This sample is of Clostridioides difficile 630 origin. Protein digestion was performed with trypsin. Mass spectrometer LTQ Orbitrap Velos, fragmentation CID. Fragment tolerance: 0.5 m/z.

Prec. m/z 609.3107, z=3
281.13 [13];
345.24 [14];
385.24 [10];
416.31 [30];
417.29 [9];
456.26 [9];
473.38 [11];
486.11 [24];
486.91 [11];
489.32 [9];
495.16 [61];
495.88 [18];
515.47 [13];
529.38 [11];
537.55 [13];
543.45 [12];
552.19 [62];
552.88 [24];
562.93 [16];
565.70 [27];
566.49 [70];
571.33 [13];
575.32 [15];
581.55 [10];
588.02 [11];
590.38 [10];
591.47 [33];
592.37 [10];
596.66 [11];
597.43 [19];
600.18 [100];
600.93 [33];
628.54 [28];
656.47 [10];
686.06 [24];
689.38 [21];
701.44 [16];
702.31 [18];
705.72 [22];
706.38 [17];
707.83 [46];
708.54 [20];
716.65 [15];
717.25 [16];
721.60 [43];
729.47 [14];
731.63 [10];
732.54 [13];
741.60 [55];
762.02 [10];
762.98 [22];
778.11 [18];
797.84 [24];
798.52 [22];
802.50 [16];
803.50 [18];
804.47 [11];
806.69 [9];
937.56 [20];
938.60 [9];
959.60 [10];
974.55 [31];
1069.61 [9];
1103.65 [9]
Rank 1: GDVIADGPATDLGEVALGR - fairly high, 90%
PTMs: none; Molecular formula: C77H128N22O29; Calculated mass: 1824.9218 Da; Precursor mass error: -6.3 ppm; Bonds covered: 10 of 18; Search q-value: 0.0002; Protein match: DNA-directed RNA polymerase subunit beta (rpoB, Q18CF1); Neutral mass: 1824.910 Da
Fragment ions:
345.24 → y3
416.31 → y4
515.47 → y5
701.44 → y7
600.18 → y12^2
628.54 → y13^2
686.06 → y14^2
721.60 → y15^2
778.11 → y16^2
385.24 → b4
456.26 → b5
571.33 → b6
656.47 → b14^2
741.60 → b16^2
797.84 → b17^2
732.54 → b16-18^2
417.29 → y4 M+1